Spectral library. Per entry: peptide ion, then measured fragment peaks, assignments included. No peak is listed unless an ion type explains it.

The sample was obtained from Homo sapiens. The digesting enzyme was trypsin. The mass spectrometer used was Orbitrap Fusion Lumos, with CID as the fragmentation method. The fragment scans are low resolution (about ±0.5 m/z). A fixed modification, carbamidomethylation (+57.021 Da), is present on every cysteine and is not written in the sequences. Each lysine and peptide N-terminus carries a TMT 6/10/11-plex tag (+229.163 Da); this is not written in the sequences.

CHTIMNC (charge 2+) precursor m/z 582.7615
  178.96 | 6 "y1+"
  276.06 | 10 "y2-NH3+"
  293.12 | 17 "y2+"
  371.22 | 11 "b4++"
  424.20 | 38 "y3+"
  436.69 | 24 "b5++"
  493.87 | 100 "b6++"
  520.29 | 7 "y4-NH3+"
  527.20 | 8 "b2+"
  537.14 | 13 "y4+"
  574.00 | 97 "parent-H2O++"
  628.29 | 19 "b3+"
  723.36 | 11 "b4-H2O+"
  741.40 | 80 "b4+"
  872.41 | 76 "b5+"
  873.55 | 9 "b5+ iso1"
  986.49 | 15 "b6+"
Conf.: 95%

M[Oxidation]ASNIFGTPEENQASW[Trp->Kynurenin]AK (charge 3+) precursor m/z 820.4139
  376.27 | 28 "y1+"
  447.39 | 18 "y2+"
  483.93 | 12 "b7++"
  534.28 | 12 "b8++"
  620.38 | 7 "y3-NH3+"
  637.35 | 11 "y3+"
  638.39 | 12 "b10-H2O++"
  696.97 | 100 "y10++"
  706.42 | 7 "y4-H2O+"
  724.54 | 43 "y4+"
  725.41 | 18 "y4+ iso1"
  747.80 | 10 "y11++"
  762.41 | 24 "b5+"
  763.36 | 9 "b5+ iso1"
  775.94 | 13 "y12++"
  777.46 | 6 "y5-H2O+"
  795.39 | 25 "y5+"
  833.05 | 16 "b13++"
  840.42 | 8 "y13-H2O++"
  859.32 | 15 "b14-H2O++"
  868.75 | 85 "b14++"
  909.50 | 31 "b6+"
  910.60 | 7 "b6+ iso1"
  911.96 | 15 "b15++"
  923.53 | 6 "y6+"
  966.59 | 8 "b7+"
  998.21 | 10 "b16-H2O++ or y16-NH3++"
  1042.73 | 42 "b17++"
  1067.55 | 74 "b8+"
  1068.61 | 42 "b8+ iso1"
  1392.75 | 9 "y10+"
  1393.71 | 7 "y10+ iso1"
Conf.: 90%

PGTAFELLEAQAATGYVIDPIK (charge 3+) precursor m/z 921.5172
  376.16 | 14 "y1+"
  586.41 | 43 "y3+"
  587.40 | 10 "y3+ iso1"
  630.05 | 8 "b10++"
  701.42 | 65 "y4+"
  702.41 | 15 "y4+ iso1"
  729.54 | 46 "b12++"
  765.07 | 32 "b13++"
  806.66 | 18 "b14-H2O++"
  814.52 | 54 "y5+"
  815.62 | 56 "b14++"
  835.15 | 71 "b15-H2O++"
  909.74 | 4 "y15++"
  913.66 | 9 "y6+"
  914.58 | 3 "y6+ iso1"
  925.78 | 14 "b16++"
  945.47 | 5 "b7+"
  975.25 | 100 "b17++"
  1031.86 | 80 "b18++"
  1076.62 | 11 "y7+"
  1077.71 | 7 "y7+ iso1"
  1088.98 | 4 "b19++"
  1133.72 | 15 "y8+"
  1134.68 | 7 "y8+ iso1"
  1137.55 | 3 "b20++"
  1187.63 | 7 "b9+"
  1194.40 | 13 "b21++"
  1234.70 | 4 "y9+"
  1258.63 | 6 "b10+"
  1259.70 | 5 "b10+ iso1"
  1305.83 | 3 "y10+"
  1386.66 | 10 "b11+"
  1387.71 | 5 "b11+ iso1"
  1457.78 | 8 "b12+"
  1458.81 | 3 "b12+ iso1"
Conf.: 99%

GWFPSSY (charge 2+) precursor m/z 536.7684
  182.07 | 13 "y1+"
  269.07 | 15 "y2+"
  435.13 | 3 "y4-H2O+"
  453.18 | 82 "y4+"
  454.30 | 17 "y4+ iso1"
  473.32 | 7 "b2+"
  527.72 | 68 "parent-H2O++"
  600.22 | 6 "y5+"
  601.22 | 1 "y5+ iso1"
  620.32 | 100 "b3+"
  621.26 | 6 "b3+ iso1"
  804.41 | 37 "b5+"
  805.38 | 2 "b5+ iso1"
  873.50 | 5 "b6-H2O+"
  891.47 | 59 "b6+"
  892.55 | 2 "b6+ iso1"
Conf.: 98%